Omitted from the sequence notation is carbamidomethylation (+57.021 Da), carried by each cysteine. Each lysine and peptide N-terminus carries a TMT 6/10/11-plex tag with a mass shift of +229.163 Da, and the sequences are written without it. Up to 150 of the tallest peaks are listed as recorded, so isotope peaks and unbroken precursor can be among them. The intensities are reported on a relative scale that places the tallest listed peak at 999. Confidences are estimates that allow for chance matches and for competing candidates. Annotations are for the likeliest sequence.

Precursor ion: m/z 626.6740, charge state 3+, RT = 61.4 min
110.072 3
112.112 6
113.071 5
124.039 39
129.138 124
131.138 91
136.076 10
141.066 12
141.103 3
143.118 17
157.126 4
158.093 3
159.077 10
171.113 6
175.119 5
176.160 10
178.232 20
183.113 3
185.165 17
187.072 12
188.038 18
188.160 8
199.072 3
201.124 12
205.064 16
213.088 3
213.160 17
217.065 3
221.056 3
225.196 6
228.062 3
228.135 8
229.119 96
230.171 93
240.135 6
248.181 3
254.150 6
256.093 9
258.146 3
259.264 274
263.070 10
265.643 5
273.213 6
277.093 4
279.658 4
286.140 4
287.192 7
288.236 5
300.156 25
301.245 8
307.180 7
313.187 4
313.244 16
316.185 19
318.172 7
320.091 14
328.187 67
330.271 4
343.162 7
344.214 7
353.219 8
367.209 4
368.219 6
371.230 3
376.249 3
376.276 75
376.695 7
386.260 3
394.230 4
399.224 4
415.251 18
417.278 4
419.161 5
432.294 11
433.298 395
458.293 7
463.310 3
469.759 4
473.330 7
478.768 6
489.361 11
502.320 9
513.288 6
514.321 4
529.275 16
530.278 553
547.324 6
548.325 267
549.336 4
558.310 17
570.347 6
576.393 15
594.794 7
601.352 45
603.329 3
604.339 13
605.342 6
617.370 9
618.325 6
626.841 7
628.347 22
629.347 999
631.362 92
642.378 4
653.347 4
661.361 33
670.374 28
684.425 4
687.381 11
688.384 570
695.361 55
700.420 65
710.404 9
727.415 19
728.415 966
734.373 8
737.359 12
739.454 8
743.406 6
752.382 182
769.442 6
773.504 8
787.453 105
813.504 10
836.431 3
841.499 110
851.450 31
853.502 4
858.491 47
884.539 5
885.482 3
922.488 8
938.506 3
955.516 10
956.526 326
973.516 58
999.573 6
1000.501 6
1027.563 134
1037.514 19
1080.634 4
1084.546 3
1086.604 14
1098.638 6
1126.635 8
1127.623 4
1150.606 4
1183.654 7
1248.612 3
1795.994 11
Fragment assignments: y1 +K = 376.276 | y2 +G = 433.298 | y3 +D = 548.325 | y4 +M(+15.99) = 695.361 | y5 +G = 752.382 | y5^2 = 376.695 | y6 +V = 851.450 | y7 +A = 922.488 | y8 +D = 1037.514 | y9 +I = 1150.606 | b1 +G = 287.192 | b2 +G = 344.214 | b3 +A = 415.251 | b4 +D = 530.278 | b5 +V = 629.347 | b6 +V = 728.415 | b7 +I = 841.499 | b8 +D = 956.526 | b9 +A = 1027.563 | b10 +V = 1126.635 | b11 +G = 1183.654 | y4-CH4SO = 631.362 | y5-CH4SO = 688.384 | y5-H2O = 734.373 | y6-CH4SO = 787.453 | y7-CH4SO = 858.491 | y8-CH4SO = 973.516 | y9-CH4SO = 1086.604 | b6-H2O = 710.404 | a5 = 601.352 | a6 = 700.420 | a7 = 813.504 | a9 = 999.573 | a10 = 1098.638 | precursor-CH4SO^3 = 605.342 | int AV-CO = 143.118 | int AD-CO = 159.077 | int AV = 171.113 | int VI-CO = 185.165 | int AD = 187.072 | int ID-CO = 201.124 | int GM(+15.99) = 205.064 | int VI = 213.160 | int AVG = 228.135 | int ID = 229.119 | int M(+15.99)D = 263.070 | int ADV = 286.140 | int IDA = 300.156 | int GM(+15.99)D = 320.091 | int VID = 328.187 | int GADV = 343.162 | int VIDA = 399.224 | int VGM(+15.99)D = 419.161 | intact tag = 230.171 | reporter = 129.138 | reporter = 131.138
Possible sequences: {"GGADVVIDAVGM(+15.99)DGK": "almost certain, 99%"}
Mods: oxidation on M12
Calculated mass: 1876.9970 Da
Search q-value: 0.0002
Species: Bacillus subtilis
Order not fixed by the main ion series: none

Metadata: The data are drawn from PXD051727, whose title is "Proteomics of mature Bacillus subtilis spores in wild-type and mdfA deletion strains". Sample species: Bacillus subtilis PY79. Sample details: strain: PY79; material: mature spores; extract: high pH reversed-phase peptide fraction; fraction: 2. Cleaved with trypsin. Acquisition instrument: Orbitrap Fusion.